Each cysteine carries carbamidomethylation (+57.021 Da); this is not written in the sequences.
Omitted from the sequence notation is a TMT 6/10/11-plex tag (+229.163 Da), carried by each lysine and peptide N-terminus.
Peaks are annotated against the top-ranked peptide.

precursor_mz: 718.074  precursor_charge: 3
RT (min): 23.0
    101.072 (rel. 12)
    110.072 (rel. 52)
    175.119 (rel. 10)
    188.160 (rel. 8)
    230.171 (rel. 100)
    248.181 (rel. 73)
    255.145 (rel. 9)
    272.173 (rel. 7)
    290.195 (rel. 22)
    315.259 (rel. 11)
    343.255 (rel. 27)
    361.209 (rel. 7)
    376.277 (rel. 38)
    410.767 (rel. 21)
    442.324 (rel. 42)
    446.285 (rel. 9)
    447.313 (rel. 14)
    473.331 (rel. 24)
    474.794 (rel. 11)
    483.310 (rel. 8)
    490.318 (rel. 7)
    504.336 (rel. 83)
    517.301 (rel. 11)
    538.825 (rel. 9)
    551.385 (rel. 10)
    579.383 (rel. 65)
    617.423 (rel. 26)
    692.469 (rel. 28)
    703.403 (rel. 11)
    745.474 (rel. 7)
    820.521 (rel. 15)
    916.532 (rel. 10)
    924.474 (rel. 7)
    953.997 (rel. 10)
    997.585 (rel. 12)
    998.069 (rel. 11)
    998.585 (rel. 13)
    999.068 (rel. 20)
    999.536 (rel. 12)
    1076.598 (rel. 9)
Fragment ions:
  376.277 y1
  447.313 y2
  504.336 y3
  617.423 y4
  745.474 y5
  343.255 b1
  442.324 b2
  579.383 b3
  290.195 b3^2
  692.469 b4
  820.521 b5
  410.767 b5^2
  446.285 b6^2
  474.794 b7^2
  538.825 b8^2
  315.259 a1
  551.385 a3
  101.072 imm. Q
  110.072 imm. H
  230.171 cleaved tag
Possible peptides:
* IVHIQAGQCGNQIGAK, probability 50%
* IVHLQAGQCGNQIGAK, probability 50%
Measured neutral mass: 2151.200 Da

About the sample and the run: The sample was taken from Homo sapiens. Recorded for this sample: run type: fraction series; material: synovial tissue; mixed groups: rheumatoid arthritis pools and osteoarthritis pools; extract: high pH reversed-phase peptide fraction. The protease used was trypsin. The instrument was Q Exactive, and the fragmentation method was HCD.